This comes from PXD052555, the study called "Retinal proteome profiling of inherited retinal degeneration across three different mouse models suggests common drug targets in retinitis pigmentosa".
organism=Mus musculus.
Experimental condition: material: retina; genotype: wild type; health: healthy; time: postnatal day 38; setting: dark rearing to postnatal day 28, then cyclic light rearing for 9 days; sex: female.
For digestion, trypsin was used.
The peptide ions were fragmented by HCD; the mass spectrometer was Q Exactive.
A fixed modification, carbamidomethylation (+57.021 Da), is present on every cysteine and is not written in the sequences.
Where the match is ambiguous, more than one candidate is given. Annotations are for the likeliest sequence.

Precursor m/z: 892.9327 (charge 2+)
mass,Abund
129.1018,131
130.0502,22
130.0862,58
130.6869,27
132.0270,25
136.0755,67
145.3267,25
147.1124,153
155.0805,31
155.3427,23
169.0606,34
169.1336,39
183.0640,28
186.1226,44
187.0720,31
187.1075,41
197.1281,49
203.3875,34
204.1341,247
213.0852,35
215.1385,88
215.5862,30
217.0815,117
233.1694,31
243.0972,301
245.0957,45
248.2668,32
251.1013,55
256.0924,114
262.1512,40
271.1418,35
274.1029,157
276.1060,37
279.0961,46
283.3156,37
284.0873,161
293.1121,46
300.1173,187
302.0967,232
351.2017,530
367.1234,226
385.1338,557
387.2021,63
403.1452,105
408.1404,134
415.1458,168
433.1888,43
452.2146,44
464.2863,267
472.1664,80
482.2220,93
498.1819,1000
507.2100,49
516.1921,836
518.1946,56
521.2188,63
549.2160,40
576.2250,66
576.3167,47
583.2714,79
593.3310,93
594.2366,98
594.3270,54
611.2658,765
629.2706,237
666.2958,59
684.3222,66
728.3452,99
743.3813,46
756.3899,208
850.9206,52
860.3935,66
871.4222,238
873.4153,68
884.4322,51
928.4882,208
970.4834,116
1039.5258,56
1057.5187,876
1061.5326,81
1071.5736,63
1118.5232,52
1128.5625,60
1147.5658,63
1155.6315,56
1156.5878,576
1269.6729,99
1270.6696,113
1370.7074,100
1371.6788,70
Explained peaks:
y1: 147.1124
y2: 204.1341
y3: 351.2017
y4: 464.2863
y5: 593.3310
y6: 756.3899
y7: 871.4222
y8: 970.4834
y9: 1057.5187
y10: 1156.5878
y11: 1269.6729
y12: 1370.7074
y13 2+: 743.3813
b2: 243.0972
b3: 300.1173
b4: 415.1458
b5: 516.1921
b6: 629.2706
b7: 728.3452
y1-H2O: 129.1018
y1-NH3: 130.0862
y2-H2O: 186.1226
y2-NH3: 187.1075
b5-H2O: 498.1819
b6-H2O: 611.2658
internal EG-H2O: 169.0606
internal EG: 187.0720
internal TL-H2O: 197.1281
internal TL: 215.1385
internal DT: 217.0815
internal DY-CO: 251.1013
internal GDT-H2O: 256.0924
internal GDT: 274.1029
internal DY: 279.0961
internal EGD-H2O: 284.0873
internal YE: 293.1121
internal EGD: 302.0967
internal EGDT: 403.1452
internal DYE: 408.1404
internal VDYE: 507.2100
Imm-Y: 136.0755
y11 isotope: 1270.6696
Peptide call: [+42.0106]-AEGDTLVSVDYEIFGK - confident, 99%
Mods: acetylation on the N-terminus
Calculated monoisotopic mass: 1783.8516 Da
Intensity explained: 73%
From protein: Acylphosphatase-1 (Acyp1, P56376)
Position in protein: 2-17